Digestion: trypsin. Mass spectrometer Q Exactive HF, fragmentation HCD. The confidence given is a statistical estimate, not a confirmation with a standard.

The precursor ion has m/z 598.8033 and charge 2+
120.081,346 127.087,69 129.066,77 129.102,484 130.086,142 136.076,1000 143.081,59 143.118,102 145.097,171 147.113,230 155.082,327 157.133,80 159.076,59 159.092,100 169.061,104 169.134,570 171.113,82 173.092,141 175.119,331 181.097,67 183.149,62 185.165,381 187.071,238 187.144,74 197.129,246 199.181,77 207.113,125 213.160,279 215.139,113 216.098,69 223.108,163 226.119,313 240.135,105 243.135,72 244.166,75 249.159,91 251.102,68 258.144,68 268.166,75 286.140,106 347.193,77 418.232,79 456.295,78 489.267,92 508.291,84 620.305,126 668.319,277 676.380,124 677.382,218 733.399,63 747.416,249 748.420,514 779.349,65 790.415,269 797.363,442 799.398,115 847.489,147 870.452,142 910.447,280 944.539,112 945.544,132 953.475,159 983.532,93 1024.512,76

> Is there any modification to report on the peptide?
No.

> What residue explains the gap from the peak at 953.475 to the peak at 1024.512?
The peaks are 71.037 apart, matching alanine (A) with residue mass 71.037.

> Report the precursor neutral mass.
In daltons, 1195.592, from (m/z − 1.00728) × 2.

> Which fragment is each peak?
{"147.113": "y1 +K", "347.193": "y3 +AE", "418.232": "y4 +A", "489.267": "y5 +A", "620.305": "y6 +M", "733.399": "y7 +L", "790.415": "y8 +G", "953.475": "y9 +Y", "1024.512": "y10 +A", "173.092": "b2 +AT", "129.102": "y1-H2O", "130.086": "y1-NH3", "258.144": "y2-H2O", "155.082": "b2-H2O", "226.119": "b3-H2O", "145.097": "a2", "136.076": "Imm-Y"}

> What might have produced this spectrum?
ATAYGLMAAAEK
Confidence: 0.99
Other candidates: none

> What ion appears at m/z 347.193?
That's y3 at m/z 347.193, in other words the last 3 residues (AEK), charge 1+.

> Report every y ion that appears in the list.
y1, y3, y4, y5, y6, y7, y8, y9 and y10.